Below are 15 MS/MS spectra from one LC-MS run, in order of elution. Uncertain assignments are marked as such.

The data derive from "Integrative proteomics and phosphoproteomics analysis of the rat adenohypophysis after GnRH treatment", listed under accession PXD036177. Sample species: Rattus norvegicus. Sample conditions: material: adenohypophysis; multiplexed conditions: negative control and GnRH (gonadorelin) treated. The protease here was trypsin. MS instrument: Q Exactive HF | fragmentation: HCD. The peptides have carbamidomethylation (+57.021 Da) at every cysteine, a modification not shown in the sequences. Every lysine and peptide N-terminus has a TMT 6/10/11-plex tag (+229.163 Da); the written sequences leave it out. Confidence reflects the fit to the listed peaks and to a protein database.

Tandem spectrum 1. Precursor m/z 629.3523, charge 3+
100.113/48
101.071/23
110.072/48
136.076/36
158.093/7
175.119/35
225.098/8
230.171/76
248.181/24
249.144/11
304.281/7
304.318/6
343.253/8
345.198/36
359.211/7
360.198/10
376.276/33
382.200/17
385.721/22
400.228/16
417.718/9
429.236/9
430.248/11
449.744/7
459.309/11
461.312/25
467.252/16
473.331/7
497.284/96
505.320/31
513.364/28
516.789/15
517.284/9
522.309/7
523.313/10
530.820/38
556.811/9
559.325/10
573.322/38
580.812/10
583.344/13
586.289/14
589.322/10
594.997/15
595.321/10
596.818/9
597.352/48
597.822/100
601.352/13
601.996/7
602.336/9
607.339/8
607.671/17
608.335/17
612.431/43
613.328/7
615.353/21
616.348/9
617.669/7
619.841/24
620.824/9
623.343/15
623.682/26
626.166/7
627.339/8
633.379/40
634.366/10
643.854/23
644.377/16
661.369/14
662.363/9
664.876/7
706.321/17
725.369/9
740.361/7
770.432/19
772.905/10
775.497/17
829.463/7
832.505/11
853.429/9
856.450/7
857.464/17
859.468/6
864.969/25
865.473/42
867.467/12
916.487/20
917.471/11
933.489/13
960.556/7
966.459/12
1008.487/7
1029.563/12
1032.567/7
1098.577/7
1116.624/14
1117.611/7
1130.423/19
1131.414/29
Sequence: N(deam)SVLQSGLSHQEK
Confidence: 0.99
Runners-up: none close
Backbone bonds with an ion: 9 of 12
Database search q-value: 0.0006
Order not fixed by the main ion series: S2-L4, Q5-S6
Matched peaks:
- 230.171: whole tag
- 110.072: immonium H
- 633.379: y3
- 345.198: b1
- 376.276: y1
- 505.320: y2
- 623.682: p-NH3+++
- 101.071: immonium Q
- 385.721: y4++
- 916.487: b7
- 770.432: y4
- 857.464: y5
- 644.377: b4
- 623.343: p-H2O+++
- 1116.624: b9
- 1029.563: b8
- 616.348: y3-NH3
- 429.236: y5++
- 627.339: b10++
- 613.328: y9-NH3++
- 859.468: b6

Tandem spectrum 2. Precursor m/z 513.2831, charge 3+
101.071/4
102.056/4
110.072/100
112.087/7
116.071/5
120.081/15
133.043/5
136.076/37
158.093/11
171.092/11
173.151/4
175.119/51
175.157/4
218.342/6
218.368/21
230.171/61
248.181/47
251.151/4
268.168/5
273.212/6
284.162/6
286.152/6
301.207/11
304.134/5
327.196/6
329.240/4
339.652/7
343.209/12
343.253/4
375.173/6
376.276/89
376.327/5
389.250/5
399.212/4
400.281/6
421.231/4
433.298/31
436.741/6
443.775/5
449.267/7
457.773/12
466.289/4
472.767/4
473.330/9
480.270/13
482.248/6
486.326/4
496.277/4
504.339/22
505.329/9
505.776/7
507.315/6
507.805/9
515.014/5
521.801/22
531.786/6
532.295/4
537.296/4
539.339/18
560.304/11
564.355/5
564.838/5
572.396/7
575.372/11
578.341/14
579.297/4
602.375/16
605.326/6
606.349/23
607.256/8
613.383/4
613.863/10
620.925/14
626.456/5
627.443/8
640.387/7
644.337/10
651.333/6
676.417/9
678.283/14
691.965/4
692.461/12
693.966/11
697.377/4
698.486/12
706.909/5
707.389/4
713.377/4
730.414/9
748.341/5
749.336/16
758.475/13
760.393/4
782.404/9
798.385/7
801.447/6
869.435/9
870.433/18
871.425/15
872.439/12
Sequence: N(deam)DM(ox)AALTAAGK
Confidence: 0.98
Runners-up: none close
Backbone bonds with an ion: 7 of 10
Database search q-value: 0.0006
Order not fixed by the main ion series: N1-M3
Matched peaks:
- 376.276: y1
- 230.171: whole tag
- 433.298: y2
- 504.339: y3
- 749.336: b5
- 457.773: y8-NH3++
- 575.372: y4
- 676.417: y5
- 607.256: b3
- 466.289: y8++
- 486.326: y3-H2O

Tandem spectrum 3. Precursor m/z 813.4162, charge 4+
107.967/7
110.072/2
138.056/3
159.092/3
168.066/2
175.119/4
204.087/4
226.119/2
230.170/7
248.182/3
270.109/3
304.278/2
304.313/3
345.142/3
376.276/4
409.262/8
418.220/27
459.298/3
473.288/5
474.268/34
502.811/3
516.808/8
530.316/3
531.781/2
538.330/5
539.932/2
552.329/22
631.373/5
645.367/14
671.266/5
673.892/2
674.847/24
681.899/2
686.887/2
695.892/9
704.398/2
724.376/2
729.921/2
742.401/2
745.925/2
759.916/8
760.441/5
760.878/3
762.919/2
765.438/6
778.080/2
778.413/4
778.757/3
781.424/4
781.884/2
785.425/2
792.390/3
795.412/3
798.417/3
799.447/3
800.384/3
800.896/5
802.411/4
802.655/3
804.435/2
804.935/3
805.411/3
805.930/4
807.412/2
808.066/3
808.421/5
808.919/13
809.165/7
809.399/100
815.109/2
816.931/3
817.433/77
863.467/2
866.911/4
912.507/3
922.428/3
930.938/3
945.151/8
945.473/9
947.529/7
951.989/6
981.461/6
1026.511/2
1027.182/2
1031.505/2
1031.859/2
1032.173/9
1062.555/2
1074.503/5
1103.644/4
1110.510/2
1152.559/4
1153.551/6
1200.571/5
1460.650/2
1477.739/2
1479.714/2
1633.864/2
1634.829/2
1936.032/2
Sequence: KTEQSAWTQDPGDTNAN(deam)GKDWGR
Confidence: 0.99
Runners-up: none close
Backbone bonds with an ion: 14 of 22
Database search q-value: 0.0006
Order not fixed by the main ion series: K1-E3, G12-D13, T14-A16, G18-D20, W21-G22
Matched peaks:
- 809.399: y13++
- 817.433: b10++
- 474.268: y6++
- 418.220: y3
- 674.847: y10++
- 552.329: b6++
- 645.367: b7++
- 808.919: p-H2O++++
- 695.892: b8++
- 409.262: b3++
- 945.151: b20+++
- 516.808: b5++
- 759.916: b9++
- 809.165: p-NH3++++
- 230.170: whole tag
- 947.529: y6
- 1153.551: y19++
- 981.461: y16++
- 951.989: b13++
- 473.288: b4++
- 1074.503: y17++
- 808.421: b10-H2O++
- 1152.559: b17++
- 1103.644: b6
- 866.911: y14++
- 175.119: y1
- 159.092: immonium W
- 760.878: y12++
- 930.938: y15++
- 345.142: internal EQS
- 530.316: internal N(deam)GK
- 270.109: internal DPG
- 922.428: y15-NH3++
- 800.384: y13-H2O++
- 1062.555: y7
- 531.781: y7++
- 539.932: y13+++
- 1633.864: b10
- 686.887: b8-H2O++

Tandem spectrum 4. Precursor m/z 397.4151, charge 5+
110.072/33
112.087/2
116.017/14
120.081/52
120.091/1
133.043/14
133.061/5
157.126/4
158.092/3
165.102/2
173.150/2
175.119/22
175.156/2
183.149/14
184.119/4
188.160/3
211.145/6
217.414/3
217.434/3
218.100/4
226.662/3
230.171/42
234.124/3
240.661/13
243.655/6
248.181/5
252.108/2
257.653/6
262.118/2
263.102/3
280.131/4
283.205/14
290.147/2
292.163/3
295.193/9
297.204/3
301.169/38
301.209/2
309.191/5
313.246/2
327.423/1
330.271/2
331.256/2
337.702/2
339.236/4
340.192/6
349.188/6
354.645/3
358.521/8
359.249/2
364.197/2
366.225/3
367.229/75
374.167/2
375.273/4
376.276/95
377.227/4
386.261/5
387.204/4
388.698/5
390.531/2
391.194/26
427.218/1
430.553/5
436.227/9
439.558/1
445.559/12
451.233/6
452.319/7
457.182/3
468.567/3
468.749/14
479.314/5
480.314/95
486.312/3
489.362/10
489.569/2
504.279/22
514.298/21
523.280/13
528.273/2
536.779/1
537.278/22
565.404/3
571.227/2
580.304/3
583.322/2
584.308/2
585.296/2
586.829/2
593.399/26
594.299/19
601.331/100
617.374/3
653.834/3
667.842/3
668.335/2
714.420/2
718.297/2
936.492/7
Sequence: HIHGFDHNFCLK
Confidence: 0.99
Runners-up: none close
Backbone bonds with an ion: 10 of 11
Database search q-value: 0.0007
Order not fixed by the main ion series: F5-D6
Matched peaks:
- 480.314: b2
- 376.276: y1
- 367.229: b1
- 120.081: immonium F
- 230.171: whole tag
- 110.072: immonium H
- 537.278: b7++
- 594.299: b8++
- 468.749: b6++
- 133.043: immonium C(cam)
- 240.661: b2++
- 445.559: b9+++
- 489.362: y2
- 358.521: b7+++
- 452.319: a2
- 936.492: b6
- 309.191: b3++
- 339.236: a1
- 184.119: b1++
- 234.124: internal NF-CO
- 617.374: b3
- 263.102: internal FD
- 457.182: internal HGFD
- 585.296: b8-H2O++
- 337.702: b4++
- 252.108: internal HN
- 359.249: y1-NH3
- 528.273: b7-H2O++
- 262.118: internal NF

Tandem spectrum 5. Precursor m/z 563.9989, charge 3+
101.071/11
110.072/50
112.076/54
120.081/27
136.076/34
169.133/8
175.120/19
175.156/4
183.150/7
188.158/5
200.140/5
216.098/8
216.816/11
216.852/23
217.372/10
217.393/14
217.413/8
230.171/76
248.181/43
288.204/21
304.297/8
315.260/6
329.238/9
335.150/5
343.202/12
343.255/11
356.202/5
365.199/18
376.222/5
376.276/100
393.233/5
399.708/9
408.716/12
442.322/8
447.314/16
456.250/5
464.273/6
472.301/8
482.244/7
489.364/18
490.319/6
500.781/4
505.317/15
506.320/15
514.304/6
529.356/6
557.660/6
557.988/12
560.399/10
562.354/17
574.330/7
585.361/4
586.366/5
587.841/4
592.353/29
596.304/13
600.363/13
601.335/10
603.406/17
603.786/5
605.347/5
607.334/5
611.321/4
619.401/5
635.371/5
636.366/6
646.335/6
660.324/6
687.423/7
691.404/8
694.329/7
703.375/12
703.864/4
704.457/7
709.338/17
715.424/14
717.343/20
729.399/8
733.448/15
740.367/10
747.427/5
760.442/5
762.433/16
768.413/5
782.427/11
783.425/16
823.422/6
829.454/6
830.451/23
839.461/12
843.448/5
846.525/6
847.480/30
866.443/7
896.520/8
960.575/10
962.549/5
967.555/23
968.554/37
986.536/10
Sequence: YLLNLNHSEK isolated at M+1
Confidence: 0.99
Runners-up: none close
Backbone bonds with an ion: 9 of 9
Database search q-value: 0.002
Order not fixed by the main ion series: none
Matched peaks:
- 376.276: y1
- 230.171: whole tag
- 110.072: immonium H
- 136.076: immonium Y
- 592.353: y3
- 733.448: b4
- 506.320: b2
- 505.317: y2
- 715.424: b4-H2O
- 557.988: p-NH3+++
- 960.575: b6
- 729.399: y4
- 574.330: y3-H2O
- 846.525: b5
- 557.660: p-H2O+++
- 843.448: y5
- 619.401: b3
- 356.202: y4-H2O++
- 393.233: b1

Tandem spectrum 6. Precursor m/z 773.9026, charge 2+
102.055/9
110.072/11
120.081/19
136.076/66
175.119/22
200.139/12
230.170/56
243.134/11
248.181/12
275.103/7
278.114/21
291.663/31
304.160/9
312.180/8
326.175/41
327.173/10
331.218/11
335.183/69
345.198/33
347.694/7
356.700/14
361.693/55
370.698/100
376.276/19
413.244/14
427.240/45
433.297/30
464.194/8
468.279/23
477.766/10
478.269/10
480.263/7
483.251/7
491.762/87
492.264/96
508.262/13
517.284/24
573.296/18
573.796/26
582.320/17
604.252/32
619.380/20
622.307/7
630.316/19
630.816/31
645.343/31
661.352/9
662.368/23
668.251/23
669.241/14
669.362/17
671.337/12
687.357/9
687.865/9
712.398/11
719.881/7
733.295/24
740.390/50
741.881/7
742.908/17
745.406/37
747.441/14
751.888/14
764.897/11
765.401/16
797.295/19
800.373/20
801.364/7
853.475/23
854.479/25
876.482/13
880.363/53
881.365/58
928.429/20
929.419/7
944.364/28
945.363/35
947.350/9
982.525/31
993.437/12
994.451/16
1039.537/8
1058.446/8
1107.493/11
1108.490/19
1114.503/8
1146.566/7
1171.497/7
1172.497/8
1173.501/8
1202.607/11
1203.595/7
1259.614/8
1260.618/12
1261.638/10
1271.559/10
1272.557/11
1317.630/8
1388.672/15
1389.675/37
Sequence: N(deam)YYEQWGK
Confidence: 0.90
Runners-up: none close
Backbone bonds with an ion: 7 of 7
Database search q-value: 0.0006
Order not fixed by the main ion series: none
Matched peaks:
- 136.076: immonium Y
- 230.170: whole tag
- 345.198: b1
- 433.297: y2
- 800.373: b4
- 928.429: b5
- 619.380: y3
- 376.276: y1
- 765.401: p-NH3++
- 747.441: y4
- 876.482: y5
- 508.262: b2
- 671.337: b3
- 1202.607: y7
- 764.897: p-H2O++
- 102.055: immonium E
- 1039.537: y6
- 1114.503: b6
- 480.263: a2

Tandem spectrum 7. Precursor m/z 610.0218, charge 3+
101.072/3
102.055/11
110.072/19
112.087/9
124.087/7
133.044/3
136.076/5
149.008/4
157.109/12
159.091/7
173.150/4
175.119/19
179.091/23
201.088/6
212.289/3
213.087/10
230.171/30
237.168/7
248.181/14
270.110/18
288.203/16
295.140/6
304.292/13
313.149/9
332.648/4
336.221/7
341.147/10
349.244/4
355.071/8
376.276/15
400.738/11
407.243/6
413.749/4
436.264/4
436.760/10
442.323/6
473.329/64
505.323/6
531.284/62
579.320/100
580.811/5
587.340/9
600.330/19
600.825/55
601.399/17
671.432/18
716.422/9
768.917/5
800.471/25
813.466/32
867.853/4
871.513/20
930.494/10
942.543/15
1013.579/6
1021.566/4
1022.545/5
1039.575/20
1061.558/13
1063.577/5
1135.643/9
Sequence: VLSAAEAAAPDGAPK isolated at M+2
Confidence: 0.99
Runners-up: none close
Backbone bonds with an ion: 10 of 14
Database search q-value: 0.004
Order not fixed by the main ion series: V1-L2, S3-A5, G12-A13
Matched peaks:
- 473.329: y2
- 813.466: y6
- 230.171: whole tag
- 800.471: b6
- 871.513: b7
- 671.432: b5
- 270.110: internal PDG
- 601.399: y4
- 376.276: y1
- 942.543: b8
- 102.055: immonium E
- 341.147: internal APDG
- 716.422: y5
- 237.168: y2++
- 1013.579: b9
- 442.323: b2
- 407.243: y6++

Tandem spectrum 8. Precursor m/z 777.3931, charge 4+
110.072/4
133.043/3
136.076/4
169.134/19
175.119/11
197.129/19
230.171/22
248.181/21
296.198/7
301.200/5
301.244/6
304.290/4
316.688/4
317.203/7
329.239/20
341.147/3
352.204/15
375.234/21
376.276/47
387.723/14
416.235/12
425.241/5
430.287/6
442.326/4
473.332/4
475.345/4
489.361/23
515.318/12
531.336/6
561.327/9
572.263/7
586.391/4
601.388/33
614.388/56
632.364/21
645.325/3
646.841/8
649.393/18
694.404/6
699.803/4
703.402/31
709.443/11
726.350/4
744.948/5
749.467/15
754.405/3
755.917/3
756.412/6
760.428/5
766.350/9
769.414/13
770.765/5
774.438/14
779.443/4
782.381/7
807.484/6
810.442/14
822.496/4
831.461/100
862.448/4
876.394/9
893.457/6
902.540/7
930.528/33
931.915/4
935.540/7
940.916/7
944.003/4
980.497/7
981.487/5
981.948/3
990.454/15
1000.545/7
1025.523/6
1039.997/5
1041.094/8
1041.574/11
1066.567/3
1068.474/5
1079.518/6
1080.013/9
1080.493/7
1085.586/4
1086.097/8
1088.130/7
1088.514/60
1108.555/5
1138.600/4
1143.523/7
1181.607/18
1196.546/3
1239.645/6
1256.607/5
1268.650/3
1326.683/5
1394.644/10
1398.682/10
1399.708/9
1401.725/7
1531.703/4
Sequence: SIMAAAGVPVVEGYHGNDQSDECLK isolated at M+1
Confidence: 0.99
Runners-up: none close
Backbone bonds with an ion: 20 of 24
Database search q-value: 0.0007
Order not fixed by the main ion series: G13-Y14, G16-D18, D21-E22
Matched peaks:
- 831.461: b7
- 1088.514: y17++
- 376.276: y1
- 930.528: b8
- 703.402: b5
- 489.361: y2
- 230.171: whole tag
- 632.364: b4
- 169.134: internal VP-CO
- 197.129: internal VP
- 649.393: y3
- 990.454: y15++
- 774.438: b6
- 1394.644: y10
- 876.394: y13++
- 1080.013: y17-H2O++ isotope
- 561.327: b3
- 766.350: y11++
- 296.198: internal VPV
- 940.916: y14++
- 980.497: y6
- 317.203: b1
- 902.540: a8
- 1079.518: y17-H2O++
- 893.457: y5
- 430.287: b2
- 760.428: y4-H2O
- 425.241: internal PVVE
- 1108.555: y7
- 1039.997: y16++
- 316.688: y3-NH3++
- 931.915: y14-H2O++
- 1531.703: y11
- 136.076: immonium Y
- 110.072: immonium H
- 981.948: y15-NH3++
- 133.043: immonium C(cam)
- 645.325: internal PVVEGY

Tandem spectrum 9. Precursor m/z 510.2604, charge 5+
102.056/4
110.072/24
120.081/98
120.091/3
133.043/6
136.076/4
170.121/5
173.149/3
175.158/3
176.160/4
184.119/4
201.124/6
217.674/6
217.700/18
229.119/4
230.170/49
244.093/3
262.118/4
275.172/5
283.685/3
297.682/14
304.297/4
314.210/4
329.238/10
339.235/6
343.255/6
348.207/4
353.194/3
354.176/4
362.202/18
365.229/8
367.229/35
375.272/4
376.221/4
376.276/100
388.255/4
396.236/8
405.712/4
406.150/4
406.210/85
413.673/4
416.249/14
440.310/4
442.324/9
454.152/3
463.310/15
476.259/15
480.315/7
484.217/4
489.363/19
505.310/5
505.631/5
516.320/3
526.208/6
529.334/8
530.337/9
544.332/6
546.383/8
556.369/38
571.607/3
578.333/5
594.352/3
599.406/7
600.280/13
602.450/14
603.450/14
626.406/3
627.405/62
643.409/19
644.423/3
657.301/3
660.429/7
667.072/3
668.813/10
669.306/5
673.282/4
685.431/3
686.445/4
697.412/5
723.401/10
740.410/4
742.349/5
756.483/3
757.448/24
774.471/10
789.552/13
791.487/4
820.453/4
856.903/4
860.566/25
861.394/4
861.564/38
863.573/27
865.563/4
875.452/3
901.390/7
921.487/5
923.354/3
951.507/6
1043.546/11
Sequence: HLNEIDLFHCIDPNDSK + a sodium ion in place of a proton (+21.982 Da) (site open)
Confidence: 0.90
Runners-up: none close
Matched peaks:
- 376.276: y1
- 120.081: immonium F
- 406.210: y5++
- 230.170: whole tag
- 367.229: b1
- 110.072: immonium H
- 362.202: b4++
- 476.259: b6++
- 463.310: y2
- 297.682: b3++
- 600.280: y8++
- 723.401: b4
- 668.813: y9++
- 480.315: b2
- 526.208: internal HCID
- 951.507: b6
- 201.124: internal ID-CO
- 133.043: immonium C(cam)
- 339.235: a1
- 742.349: y10++
- 229.119: internal ID
- 184.119: b1++
- 102.056: immonium E
- 594.352: b3
- 244.093: internal NE
- 353.194: b4-H2O++

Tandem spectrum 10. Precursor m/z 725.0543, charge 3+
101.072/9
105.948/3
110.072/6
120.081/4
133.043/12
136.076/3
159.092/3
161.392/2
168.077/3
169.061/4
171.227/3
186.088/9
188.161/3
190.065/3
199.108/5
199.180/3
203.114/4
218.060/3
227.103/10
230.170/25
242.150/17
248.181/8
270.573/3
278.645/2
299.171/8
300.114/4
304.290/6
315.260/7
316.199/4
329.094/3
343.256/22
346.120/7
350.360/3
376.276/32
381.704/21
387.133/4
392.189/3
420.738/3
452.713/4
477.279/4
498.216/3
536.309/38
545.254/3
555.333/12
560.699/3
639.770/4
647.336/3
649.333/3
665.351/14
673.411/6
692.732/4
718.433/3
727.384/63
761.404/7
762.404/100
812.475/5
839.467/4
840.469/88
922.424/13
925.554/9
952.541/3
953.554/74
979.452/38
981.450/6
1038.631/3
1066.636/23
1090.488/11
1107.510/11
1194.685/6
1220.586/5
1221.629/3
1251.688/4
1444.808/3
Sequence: LPDGDLIIQGCPECK
Confidence: 0.99
Runners-up: none close
Backbone bonds with an ion: 12 of 14
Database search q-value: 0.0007
Order not fixed by the main ion series: P2-D3, G4-D5
Matched peaks:
- 762.404: y4
- 840.469: b6
- 953.554: b7
- 727.384: b5
- 536.309: y2
- 979.452: y6
- 376.276: y1
- 230.170: whole tag
- 1066.636: b8
- 343.256: b1
- 381.704: y4++
- 242.150: internal IQ
- 665.351: y3
- 922.424: y5
- 555.333: b3
- 133.043: immonium C(cam)
- 1090.488: y7-NH3
- 1107.510: y7
- 227.103: internal PE
- 925.554: a7
- 186.088: internal QG
- 101.072: immonium Q
- 299.171: internal IQG
- 315.260: a1
- 346.120: internal QGC
- 1194.685: b9
- 812.475: a6
- 1220.586: y8
- 199.108: internal PE-CO
- 387.133: internal CPE
- 452.713: y5-H2O++
- 647.336: y3-H2O
- 218.060: internal GC
- 545.254: y7-H2O++
- 190.065: internal GC-CO

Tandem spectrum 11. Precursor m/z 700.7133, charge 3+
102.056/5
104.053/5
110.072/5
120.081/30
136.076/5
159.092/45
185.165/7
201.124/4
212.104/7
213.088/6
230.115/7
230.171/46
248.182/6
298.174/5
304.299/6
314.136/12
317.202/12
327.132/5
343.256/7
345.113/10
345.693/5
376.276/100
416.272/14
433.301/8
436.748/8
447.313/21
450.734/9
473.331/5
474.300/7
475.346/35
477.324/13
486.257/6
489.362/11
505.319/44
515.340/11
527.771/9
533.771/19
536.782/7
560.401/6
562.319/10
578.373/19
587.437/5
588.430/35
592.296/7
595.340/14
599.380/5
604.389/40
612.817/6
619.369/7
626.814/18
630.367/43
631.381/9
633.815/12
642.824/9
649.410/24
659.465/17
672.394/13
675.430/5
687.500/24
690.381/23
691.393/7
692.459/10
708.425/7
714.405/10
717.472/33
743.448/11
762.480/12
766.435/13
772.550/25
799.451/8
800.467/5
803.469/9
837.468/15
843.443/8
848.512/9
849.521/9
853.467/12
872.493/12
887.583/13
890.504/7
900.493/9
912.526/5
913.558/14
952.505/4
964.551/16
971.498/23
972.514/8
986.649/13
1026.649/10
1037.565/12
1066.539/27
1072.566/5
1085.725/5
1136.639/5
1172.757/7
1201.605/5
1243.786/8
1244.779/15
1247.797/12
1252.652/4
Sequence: HLDLEN(deam)NWMLVEK
Confidence: 0.70
Runners-up: HLDLENN(deam)WMLVEK [0.30]
Matched peaks (first sequence):
- 376.276: y1
- 230.171: whole tag
- 159.092: immonium W
- 505.319: y2
- 604.389: y3
- 717.472: y4
- 1066.539: b7
- 533.771: b7++
- 626.814: b8++
- 837.468: b5
- 595.340: b3
- 849.521: y5 isotope
- 848.512: y5
- 708.425: b4
- 104.053: immonium M
- 102.056: immonium E
- 110.072: immonium H
- 298.174: b3++

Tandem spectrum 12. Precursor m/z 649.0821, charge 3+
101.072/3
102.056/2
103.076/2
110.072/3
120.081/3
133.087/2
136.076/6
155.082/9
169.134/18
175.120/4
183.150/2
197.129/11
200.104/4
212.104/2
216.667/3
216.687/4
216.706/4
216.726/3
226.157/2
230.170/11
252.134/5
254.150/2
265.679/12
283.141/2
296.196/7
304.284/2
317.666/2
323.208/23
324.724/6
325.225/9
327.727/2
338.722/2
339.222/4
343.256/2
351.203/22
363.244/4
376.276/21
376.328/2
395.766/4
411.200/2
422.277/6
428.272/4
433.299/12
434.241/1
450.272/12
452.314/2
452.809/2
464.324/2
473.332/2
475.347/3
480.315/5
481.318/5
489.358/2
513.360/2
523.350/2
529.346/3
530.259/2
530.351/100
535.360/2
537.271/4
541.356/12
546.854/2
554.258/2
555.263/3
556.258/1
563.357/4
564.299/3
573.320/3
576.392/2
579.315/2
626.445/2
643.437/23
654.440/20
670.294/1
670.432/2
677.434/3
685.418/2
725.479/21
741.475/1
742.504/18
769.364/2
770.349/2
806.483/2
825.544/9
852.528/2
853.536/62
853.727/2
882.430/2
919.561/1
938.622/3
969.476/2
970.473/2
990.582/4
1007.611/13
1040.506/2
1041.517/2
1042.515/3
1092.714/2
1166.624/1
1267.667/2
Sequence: PTLLAQPGPVVLPGK
Confidence: 0.99
Runners-up: none close
Backbone bonds with an ion: 11 of 14
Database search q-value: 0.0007
Order not fixed by the main ion series: P1-T2, P7-G8, P9-V10
Matched peaks:
- 530.351: y3
- 853.536: b6
- 643.437: y4
- 351.203: internal PGPV
- 376.276: y1
- 725.479: b5
- 654.440: b4
- 169.134: internal PV-CO
- 742.504: y5
- 1007.611: b8
- 541.356: b3
- 450.272: internal PGPVV
- 433.299: y2
- 265.679: y3++
- 230.170: whole tag
- 197.129: internal PV
- 155.082: internal PG
- 825.544: a6
- 296.196: internal PVV
- 252.134: internal PGP
- 363.244: y5-NH3++
- 428.272: b2
- 200.104: internal AQ
- 563.357: internal PGPVVL
- 990.582: b8-NH3
- 101.072: immonium Q
- 938.622: y7
- 254.150: internal GPV
- 626.445: a4
- 513.360: a3
- 283.141: internal QPG
- 546.854: y9++
- 523.350: b3-H2O

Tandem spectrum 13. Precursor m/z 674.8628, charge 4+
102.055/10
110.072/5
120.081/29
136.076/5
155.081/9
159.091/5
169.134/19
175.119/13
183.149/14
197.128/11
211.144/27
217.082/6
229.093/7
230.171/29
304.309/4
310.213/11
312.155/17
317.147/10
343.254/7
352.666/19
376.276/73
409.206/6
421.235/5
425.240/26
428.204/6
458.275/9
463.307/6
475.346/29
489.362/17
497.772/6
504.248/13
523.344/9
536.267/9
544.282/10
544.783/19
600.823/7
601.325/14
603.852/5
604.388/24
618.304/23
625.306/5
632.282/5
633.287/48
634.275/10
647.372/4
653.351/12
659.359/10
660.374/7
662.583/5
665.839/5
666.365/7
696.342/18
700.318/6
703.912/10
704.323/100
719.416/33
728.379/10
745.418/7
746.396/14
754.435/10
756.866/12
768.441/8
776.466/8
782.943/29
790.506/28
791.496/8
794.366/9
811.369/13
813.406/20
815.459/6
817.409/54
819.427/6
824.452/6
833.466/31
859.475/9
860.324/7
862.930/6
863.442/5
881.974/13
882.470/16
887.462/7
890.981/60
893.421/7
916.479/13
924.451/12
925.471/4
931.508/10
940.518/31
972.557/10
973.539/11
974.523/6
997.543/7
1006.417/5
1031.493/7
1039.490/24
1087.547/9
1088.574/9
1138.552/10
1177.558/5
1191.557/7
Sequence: none found

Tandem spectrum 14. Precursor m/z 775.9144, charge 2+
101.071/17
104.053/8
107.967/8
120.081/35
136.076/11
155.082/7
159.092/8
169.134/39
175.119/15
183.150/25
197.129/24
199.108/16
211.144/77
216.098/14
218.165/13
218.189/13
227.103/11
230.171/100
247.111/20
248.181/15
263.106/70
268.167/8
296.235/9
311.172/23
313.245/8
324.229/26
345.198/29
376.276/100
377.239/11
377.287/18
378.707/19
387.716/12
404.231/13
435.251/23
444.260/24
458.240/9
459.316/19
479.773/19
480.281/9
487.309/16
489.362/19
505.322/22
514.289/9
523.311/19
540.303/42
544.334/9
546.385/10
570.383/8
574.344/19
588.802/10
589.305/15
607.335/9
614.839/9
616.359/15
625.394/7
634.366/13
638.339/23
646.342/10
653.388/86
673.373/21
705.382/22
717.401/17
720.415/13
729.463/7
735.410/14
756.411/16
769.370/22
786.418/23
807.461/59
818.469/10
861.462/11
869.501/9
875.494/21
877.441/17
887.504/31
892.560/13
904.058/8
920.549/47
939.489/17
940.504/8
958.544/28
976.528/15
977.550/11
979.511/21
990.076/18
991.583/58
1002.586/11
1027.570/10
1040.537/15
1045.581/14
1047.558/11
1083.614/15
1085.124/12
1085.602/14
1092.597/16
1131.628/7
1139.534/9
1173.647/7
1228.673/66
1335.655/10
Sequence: VDYIMQLPVPM(ox)
Confidence: 0.30
Runners-up: VDYIMQLPVP(ox)M [0.20]; something unlisted [0.50]
Matched peaks (first sequence):
- 230.171: whole tag
- 263.106: y2
- 979.511: b6
- 101.071: immonium Q
- 199.108: y2-CH4SO
- 1092.597: b7
- 720.415: b4
- 136.076: immonium Y
- 607.335: b3
- 104.053: immonium M

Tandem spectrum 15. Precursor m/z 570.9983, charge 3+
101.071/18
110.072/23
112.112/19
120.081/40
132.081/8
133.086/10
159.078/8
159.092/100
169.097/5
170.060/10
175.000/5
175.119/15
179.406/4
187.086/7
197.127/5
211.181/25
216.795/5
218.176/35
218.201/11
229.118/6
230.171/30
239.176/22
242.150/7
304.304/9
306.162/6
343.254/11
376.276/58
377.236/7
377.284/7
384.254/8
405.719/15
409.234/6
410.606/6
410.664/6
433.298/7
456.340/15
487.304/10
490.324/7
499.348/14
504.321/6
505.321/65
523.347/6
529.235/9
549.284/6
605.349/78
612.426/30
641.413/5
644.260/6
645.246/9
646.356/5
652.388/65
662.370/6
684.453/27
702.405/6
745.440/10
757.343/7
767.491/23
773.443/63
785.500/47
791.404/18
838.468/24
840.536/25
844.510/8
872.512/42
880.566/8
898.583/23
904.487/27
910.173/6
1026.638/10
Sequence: FLDPAVWFEK isolated at M+1
Confidence: 0.99
Runners-up: none close
Backbone bonds with an ion: 9 of 9
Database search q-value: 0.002
Order not fixed by the main ion series: none
Matched peaks:
- 159.092: immonium W
- 605.349: b3
- 505.321: y2
- 652.388: y3
- 773.443: b5
- 376.276: y1
- 872.512: b6
- 120.081: immonium F
- 230.171: whole tag
- 838.468: y4
- 487.304: y2-H2O
- 844.510: a6
- 377.236: b1
- 490.324: b2
- 702.405: b4
- 229.118: internal LD
- 169.097: internal PA